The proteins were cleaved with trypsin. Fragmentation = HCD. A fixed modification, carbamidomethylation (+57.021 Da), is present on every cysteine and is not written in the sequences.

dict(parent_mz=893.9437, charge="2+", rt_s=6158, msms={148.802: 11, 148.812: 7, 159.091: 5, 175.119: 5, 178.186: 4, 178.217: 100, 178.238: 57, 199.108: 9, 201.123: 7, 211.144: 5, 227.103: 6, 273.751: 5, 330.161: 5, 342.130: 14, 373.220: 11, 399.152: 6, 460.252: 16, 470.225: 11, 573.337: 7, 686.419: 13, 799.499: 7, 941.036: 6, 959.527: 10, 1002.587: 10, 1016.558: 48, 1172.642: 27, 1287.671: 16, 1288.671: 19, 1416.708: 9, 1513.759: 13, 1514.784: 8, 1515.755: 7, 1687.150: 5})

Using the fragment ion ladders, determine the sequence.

Precursor at m/z 893.9437 and 2+, hence neutral mass 1785.873 Da.

y ions in order from the C-terminus, measured from water plus a proton (19.018):
y1 175.119: +156.101 = R
y3 373.220: +198.101 = possibly P + T (order not shown)
y4 460.252: +87.032 = S
y5 573.337: +113.085 = L/I
y6 686.419: +113.082 = L/I
y7 799.499: +113.080 = L/I
y8 959.527: +160.028 = C(+57.02)
y9 1016.558: +57.031 = G
y? 1172.642: +156.084 = possibly R, or G + V (order not shown)
y? 1287.671: +115.029 = D
y? 1416.708: +129.037 = E
y? 1513.759: +97.051 = P
From the final y ion to the whole peptide (MH+): 273.12 = possibly C(+57.02) + L/I, or S + W (order not shown)

Reading, N- to C-terminus: [273.12 Da]PED[156.084 Da]GCLLLS[198.101 Da]R (unresolved stretches are given as masses). Leu and Ile weigh the same, so both are written L.

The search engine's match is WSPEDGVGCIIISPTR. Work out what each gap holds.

WS weighs 273.111, for the gap of 273.12.
GV weighs 156.090, for the gap of 156.084.
PT weighs 198.100, for the gap of 198.101.
Calculated mass 1785.872 Da; observed 1785.873 Da.

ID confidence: 99%
Annotated peaks:
159.091 → immonium W
175.119 → y1
342.130 → int PED
373.220 → y3
399.152 → int PEDG
460.252 → y4
573.337 → y5
686.419 → y6
799.499 → y7
959.527 → y8
1016.558 → y9
1172.642 → y11
1287.671 → y12
1288.671 → y12 M+1
1416.708 → y13
1513.759 → y14